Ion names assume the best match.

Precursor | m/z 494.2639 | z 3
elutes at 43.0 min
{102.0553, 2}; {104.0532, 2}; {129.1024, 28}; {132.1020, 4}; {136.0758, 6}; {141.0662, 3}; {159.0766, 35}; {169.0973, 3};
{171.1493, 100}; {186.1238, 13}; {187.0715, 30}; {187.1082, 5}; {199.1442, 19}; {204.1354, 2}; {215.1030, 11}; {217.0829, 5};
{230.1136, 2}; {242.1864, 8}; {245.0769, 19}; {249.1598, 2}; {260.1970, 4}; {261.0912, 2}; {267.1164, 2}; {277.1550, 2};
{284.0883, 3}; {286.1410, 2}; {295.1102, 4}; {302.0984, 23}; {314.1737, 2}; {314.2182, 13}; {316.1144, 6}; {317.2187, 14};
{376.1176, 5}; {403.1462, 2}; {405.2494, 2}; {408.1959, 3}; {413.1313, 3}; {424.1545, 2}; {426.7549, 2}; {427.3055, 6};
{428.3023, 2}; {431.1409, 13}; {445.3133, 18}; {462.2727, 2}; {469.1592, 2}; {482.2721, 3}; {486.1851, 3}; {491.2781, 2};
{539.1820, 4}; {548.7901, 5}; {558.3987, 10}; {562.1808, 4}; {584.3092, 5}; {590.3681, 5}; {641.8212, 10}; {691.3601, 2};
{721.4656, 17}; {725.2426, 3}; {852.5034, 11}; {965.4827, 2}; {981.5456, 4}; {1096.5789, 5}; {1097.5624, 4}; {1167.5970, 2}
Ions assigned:
y1: 132.10
y2: 260.20
y3: 317.22
y4: 445.31
y5: 558.40
y6: 721.47
y7: 852.50
y7++: 426.75
y8: 981.55
y8++: 491.28
y9: 1096.58
y9++: 548.79
y10++: 584.31
y11++: 641.82
y12++: 691.36
b2: 199.14
b3: 314.17
y2-H2O: 242.19
y4-H2O: 427.31
y8-H2O++: 482.27
a2: 171.15
internal DA-CO: 159.08
internal KG: 186.12
internal DA: 187.07
internal VD-CO: 187.11
internal VD: 215.10
internal DE-CO: 217.08
internal DE: 245.08
internal YL-CO: 249.16
internal EM: 261.09
internal MY-CO: 267.12
internal YL: 277.16
internal VDA: 286.14
internal MY: 295.11
internal DAD: 302.10
internal KGK: 314.22
internal ADE: 316.11
internal DEM: 376.12
internal YLK: 405.25
internal MYL: 408.20
internal EMY: 424.15
internal DADE: 431.14
internal YLKG: 462.27
internal DEMY: 539.18
immonium E: 102.06
immonium M: 104.05
immonium Y: 136.08
Peptide: VVDADEMYLKGKL, probability 0.99
PTMs: none
Molecular formula: C66H109N15O21S
Monoisotopic mass: 1479.7643 Da
Error: +3.7 ppm
Matched intensity: 86%
Bond coverage: 12 of 12
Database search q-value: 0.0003
Neutral mass: 1479.770 Da

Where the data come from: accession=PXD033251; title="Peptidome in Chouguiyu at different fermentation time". Taxon: Siniperca chuatsi. Conditions of this sample: material: fermented fish (Chouguiyu); treatment: spontaneous fermentation; time: 8 days fermentation; extract: peptide extract (0.01 M HCl, ethanol deproteinised). No digest: the peptides were measured without adding a protease. Mass spectrometer Q Exactive HF, fragmentation HCD.